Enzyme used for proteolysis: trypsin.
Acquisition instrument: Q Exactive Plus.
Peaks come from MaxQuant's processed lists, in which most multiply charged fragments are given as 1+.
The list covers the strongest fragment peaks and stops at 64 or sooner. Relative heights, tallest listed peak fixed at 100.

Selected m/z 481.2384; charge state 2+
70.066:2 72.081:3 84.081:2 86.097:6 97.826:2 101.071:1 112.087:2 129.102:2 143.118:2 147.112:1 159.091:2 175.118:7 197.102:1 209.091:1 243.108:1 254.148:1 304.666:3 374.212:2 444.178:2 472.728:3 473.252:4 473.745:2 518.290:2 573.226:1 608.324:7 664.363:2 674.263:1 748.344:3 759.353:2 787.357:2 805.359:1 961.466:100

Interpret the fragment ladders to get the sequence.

Precursor at m/z 481.2384 and 2+, hence neutral mass 960.462 Da.

y ions read from the C-terminal end; the starting point is water plus a proton (19.018):
y1 175.118: +156.100 = R
y? 518.290: +343.172 = an open gap
y? 748.344: +230.054 = tentatively D + D
Subtract the last y ion from the whole peptide (MH+): 213.13 = a gap that could be G + R, or N + V

b series, N-terminal end first, starting from the mass of a proton (1.007):
b? 444.178: +443.171 = an open gap
b? 573.226: +129.048 = E
b? 674.263: +101.037 = T
b? 787.357: +113.094 = L/I
Subtracting water and the last b ion from MH+: 156.10 = R

Together the steps give {213.13}{230.054}ETLR, with each open stretch written as its mass. Leu and Ile weigh the same, so both are written L.

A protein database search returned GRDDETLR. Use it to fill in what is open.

The gap of 213.13 is GR, calculated 213.123.
The gap of 230.054 is DD, calculated 230.054.
Peptide mass: 960.462 Da (calculated).

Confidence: almost certain
Ions assigned: y1 = 175.118, y4 = 518.290, y6 = 748.344, b4 = 444.178, b5 = 573.226, b6 = 674.263, b7 = 787.357, b2-NH3 = 197.102, precursor-NH3²⁺ = 472.728, precursor = 961.466, imm L/I = 86.097, imm R-NH3 = 112.087